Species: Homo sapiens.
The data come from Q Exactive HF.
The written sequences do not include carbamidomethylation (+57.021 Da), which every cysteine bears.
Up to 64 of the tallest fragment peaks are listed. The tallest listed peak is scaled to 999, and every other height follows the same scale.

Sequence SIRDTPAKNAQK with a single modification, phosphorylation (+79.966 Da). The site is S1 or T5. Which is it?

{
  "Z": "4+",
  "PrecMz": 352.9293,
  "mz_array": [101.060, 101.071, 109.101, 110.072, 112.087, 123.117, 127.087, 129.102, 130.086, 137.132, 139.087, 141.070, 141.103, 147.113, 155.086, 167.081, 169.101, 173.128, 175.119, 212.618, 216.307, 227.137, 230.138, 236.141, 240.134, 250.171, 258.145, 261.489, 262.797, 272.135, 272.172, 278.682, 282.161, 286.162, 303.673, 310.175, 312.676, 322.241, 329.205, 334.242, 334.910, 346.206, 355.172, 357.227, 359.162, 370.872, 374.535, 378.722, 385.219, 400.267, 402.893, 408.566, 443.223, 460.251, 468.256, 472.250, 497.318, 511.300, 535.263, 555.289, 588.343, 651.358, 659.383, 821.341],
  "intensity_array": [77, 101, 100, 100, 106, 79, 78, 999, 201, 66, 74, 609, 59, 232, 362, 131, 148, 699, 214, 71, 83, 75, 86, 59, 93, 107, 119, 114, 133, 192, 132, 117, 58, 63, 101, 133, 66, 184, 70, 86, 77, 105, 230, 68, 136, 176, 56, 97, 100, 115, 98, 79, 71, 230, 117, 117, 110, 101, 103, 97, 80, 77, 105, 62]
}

Checked against b3 at 357.227 and b4 at 472.250: T5 fits, no fit for S1. So it is T5: SIRDT(ph)PAKNAQK.

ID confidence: 0.98
Ion assignments: 147.113 -> y1; 346.206 -> y3; 460.251 -> y4; 588.343 -> y5; 659.383 -> y6; 378.722 -> y7²⁺; 357.227 -> b3; 472.250 -> b4; 821.341 -> b7; 355.172 -> b9³⁺; 129.102 -> y1-H2O; 130.086 -> y1-NH3; 258.145 -> y2-NH3; 443.223 -> y4-NH3; 286.162 -> y5-NH3²⁺; 555.289 -> b5-H3PO4; 173.128 -> a2; 385.219 -> IRD internal; 101.071 -> imm(Q); 112.087 -> imm(R-NH3)